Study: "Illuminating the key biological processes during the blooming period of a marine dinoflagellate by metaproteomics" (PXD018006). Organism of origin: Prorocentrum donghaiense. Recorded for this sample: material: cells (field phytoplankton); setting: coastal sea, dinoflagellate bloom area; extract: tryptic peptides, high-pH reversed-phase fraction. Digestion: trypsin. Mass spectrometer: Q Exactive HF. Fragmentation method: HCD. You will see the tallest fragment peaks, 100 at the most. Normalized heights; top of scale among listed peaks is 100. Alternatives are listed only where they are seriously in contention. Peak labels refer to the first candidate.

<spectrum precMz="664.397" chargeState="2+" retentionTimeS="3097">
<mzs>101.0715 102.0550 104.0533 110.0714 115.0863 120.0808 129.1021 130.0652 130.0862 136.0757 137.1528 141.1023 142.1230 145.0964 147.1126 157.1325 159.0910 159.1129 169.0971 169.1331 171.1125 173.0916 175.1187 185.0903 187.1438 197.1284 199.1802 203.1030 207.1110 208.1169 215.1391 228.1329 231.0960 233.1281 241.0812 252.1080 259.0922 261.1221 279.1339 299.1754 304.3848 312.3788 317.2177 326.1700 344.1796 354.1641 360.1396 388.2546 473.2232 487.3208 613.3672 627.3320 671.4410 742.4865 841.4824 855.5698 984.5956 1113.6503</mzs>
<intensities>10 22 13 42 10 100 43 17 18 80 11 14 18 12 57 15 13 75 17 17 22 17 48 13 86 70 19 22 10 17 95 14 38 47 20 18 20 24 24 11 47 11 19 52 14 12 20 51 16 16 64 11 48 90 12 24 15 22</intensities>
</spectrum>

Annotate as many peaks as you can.
y1 = 147.1126, y3 = 317.2177, y4 = 388.2546, y5 = 487.3208, y7 = 671.4410, y8 = 742.4865, y9 = 855.5698, y10 = 984.5956, y11 = 1113.6503, b2 = 215.1391, b3 = 344.1796, b4 = 473.2232, b8 = 841.4824, y1-H2O = 129.1021, y1-NH3 = 130.0862, b2-H2O = 197.1284, b3-H2O = 326.1700, a2 = 187.1438, internal VAG = 228.1329, internal TEE = 360.1396, imm E = 102.0550

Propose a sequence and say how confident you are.
LTEEIAALVAGIK (prob. 0.99)

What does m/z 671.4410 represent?
The peak at m/z 671.4410 is y7: the last 7 residues (ALVAGIK), charge 1+.

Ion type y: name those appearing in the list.
y1, y3, y4, y5, y7, y8, y9, y10 and y11.